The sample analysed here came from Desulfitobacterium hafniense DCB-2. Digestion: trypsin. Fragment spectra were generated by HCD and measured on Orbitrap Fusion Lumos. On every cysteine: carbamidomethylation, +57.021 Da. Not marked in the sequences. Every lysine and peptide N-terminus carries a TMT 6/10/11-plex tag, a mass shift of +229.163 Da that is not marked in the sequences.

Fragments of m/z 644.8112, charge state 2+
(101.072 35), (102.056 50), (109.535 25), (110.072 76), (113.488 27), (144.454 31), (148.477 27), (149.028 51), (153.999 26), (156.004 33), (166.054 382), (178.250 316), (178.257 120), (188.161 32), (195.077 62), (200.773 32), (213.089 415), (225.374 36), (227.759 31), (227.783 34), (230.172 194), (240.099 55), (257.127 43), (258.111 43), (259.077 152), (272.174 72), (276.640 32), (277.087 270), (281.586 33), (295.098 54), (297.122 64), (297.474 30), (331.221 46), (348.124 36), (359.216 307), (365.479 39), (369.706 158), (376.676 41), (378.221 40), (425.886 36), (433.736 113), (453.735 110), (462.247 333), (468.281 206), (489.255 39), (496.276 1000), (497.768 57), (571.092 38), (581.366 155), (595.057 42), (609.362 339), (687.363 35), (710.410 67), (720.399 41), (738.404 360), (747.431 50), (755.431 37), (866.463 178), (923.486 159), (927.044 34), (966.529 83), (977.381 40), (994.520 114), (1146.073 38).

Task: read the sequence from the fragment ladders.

Precursor record: m/z 644.8112 | charge 2+ | neutral mass 1287.608 Da.

b ions in order from the N-terminus, measured from a proton (1.007):
b1 359.216: +358.209 = E with the terminal +229.16
b2 496.276: +137.060 = H
b3 609.362: +113.086 = L/I
b4 738.404: +129.042 = E
b5 866.463: +128.059 = Q
b6 923.486: +57.023 = G
b7 994.520: +71.034 = A
End of the b ladder to MH+ - H2O: 276.08 = a gap, perhaps E + M(+15.99)

Reading, N- to C-terminus: EHLEQGA{276.08} (unresolved stretches are given as masses). Leu and Ile weigh the same, so both are written L.

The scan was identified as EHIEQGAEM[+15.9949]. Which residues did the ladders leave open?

276.08 = EM[+15.9949] (calculated 276.078)
The peptide's calculated mass is 1287.597 Da.

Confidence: 0.99
Annotation: 101.072: imm Q, 102.056: imm E, 110.072: imm H, 166.054: y1, 230.172: tag ion, 240.099: internal EQ-H2O, 257.127: internal QGA, 258.111: internal EQ, 277.087: y2-H2O, 295.098: y2, 331.221: a1, 348.124: y3-H2O, 359.216: b1, 369.706: b4++, 433.736: b5++, 453.735: b6-NH3++, 462.247: b6++, 468.281: a2, 489.255: b7-NH3++, 496.276: b2, 497.768: b7++, 581.366: a3, 609.362: b3, 710.410: a4, 720.399: b4-H2O, 738.404: b4, 866.463: b5, 923.486: b6, 966.529: a7, 994.520: b7